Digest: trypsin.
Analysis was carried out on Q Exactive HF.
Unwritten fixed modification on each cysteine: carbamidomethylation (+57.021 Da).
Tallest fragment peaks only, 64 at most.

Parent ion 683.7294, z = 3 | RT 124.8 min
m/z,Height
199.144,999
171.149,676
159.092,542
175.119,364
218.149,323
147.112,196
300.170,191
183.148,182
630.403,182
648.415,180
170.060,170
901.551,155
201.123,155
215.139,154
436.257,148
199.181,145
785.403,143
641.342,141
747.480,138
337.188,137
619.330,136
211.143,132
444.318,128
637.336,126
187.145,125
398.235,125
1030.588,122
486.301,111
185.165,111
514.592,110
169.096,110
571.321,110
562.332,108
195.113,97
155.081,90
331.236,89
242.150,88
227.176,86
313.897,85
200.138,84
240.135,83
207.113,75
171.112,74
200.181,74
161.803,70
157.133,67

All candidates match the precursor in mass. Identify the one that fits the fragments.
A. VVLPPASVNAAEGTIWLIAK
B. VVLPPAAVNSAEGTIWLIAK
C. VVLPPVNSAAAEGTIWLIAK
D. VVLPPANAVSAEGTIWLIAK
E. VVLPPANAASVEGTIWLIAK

(B)

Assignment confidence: 99%
Identified fragments: y1 = 147.112, Imm-W = 159.092, internal PA = 169.096, internal AV = 171.112, a2 = 171.149, internal LP-CO = 183.148, internal TI-CO = 187.145, internal PP = 195.113, b2 = 199.144, internal LI-CO = 199.181, y2-H2O = 200.138, y2-NH3 = 201.123, internal LP = 211.143, internal TI = 215.139, y2 = 218.149, internal LI = 227.176, internal PAA = 240.135, internal AAV = 242.150, internal IW = 300.170, y3 = 331.236, internal PPAA = 337.188, internal PPAAV = 436.257, y4 = 444.318, y5 = 630.403, b7 = 648.415, b8 = 747.480, y8 = 901.551, y9 = 1030.588